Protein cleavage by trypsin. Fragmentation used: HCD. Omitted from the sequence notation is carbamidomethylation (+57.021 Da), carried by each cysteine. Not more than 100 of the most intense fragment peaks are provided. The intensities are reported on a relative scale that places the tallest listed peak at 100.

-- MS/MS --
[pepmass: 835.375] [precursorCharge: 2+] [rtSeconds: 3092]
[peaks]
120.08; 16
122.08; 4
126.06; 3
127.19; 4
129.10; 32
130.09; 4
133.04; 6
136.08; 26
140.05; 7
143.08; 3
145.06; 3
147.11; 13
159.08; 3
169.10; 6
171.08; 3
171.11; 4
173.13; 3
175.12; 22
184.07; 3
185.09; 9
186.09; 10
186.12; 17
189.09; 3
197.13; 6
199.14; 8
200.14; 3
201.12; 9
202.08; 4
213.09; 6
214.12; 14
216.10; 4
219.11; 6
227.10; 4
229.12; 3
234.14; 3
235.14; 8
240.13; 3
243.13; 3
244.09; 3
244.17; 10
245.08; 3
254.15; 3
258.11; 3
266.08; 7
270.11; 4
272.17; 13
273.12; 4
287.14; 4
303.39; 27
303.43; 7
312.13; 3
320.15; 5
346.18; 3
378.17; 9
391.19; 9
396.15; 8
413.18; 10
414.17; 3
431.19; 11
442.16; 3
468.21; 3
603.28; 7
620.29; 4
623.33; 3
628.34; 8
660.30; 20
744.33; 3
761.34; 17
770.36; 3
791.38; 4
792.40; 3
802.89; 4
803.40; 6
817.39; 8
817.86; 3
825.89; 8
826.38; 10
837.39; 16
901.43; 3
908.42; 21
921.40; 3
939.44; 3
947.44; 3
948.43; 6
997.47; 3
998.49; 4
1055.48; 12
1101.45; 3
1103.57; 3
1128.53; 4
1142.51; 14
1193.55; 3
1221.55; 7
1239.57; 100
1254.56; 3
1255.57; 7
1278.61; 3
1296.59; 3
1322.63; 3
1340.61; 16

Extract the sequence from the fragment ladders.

With a charge of 2+, the precursor at m/z 835.375 amounts to 1668.735 Da as a neutral molecule.

Reading from the C-terminal end, the y series starts at water plus a proton (19.018):
y1 175.12: +156.10 = R
y3 391.19: +216.07 = possibly D + T, or E + S
y5 603.28: +212.09 = possibly D + P
y6 660.30: +57.02 = G
y7 761.34: +101.04 = T
y8 908.42: +147.08 = F
y9 1055.48: +147.06 = F
y10 1142.51: +87.03 = S
y11 1239.57: +97.06 = P
y12 1340.61: +101.04 = T
Difference between MH+ and the last y ion: 329.13 = an unassigned stretch

b series, read from the N-terminus, beginning at a proton (1.007):
b2 145.06: +144.05 = possibly G + S
b3 202.08: +57.02 = G
b5 431.19: +229.11 = possibly Q + T

The complement of y 1340.61 lies 128.06 from b 202.08: Q

These steps get as far as (144.05 Da)GQTPSFFTG(212.09 Da)(216.07 Da)R, leaving the gaps open.

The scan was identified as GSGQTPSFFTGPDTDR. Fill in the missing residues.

The gap of 144.05 is GS, calculated 144.053.
The gap of 212.09 is PD, calculated 212.080.
The gap of 216.07 is TD, calculated 216.075.
Whole peptide: calculated 1668.738 Da, measured 1668.735.

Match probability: 99%
Interpreted peaks: imm F at 120.08 | b2 at 145.06 | int TG at 159.08 | y1 at 175.12 | b3-H2O at 184.07 | int PS at 185.09 | int GQ at 186.09 | b3 at 202.08 | int PD at 213.09 | int GPD at 270.11 | y2-NH3 at 273.12 | int GQT at 287.14 | b4-H2O at 312.13 | y3 at 391.19 | b5-H2O at 413.18 | b5-NH3 at 414.17 | b5 at 431.19 | y5 at 603.28 | y11++ at 620.29 | y6 at 660.30 | b8-H2O at 744.33 | y7 at 761.34 | p-H2O++ at 826.38 | y8 at 908.42 | y9 at 1055.48 | y10 at 1142.51 | y11-H2O at 1221.55 | y11 at 1239.57 | y12 at 1340.61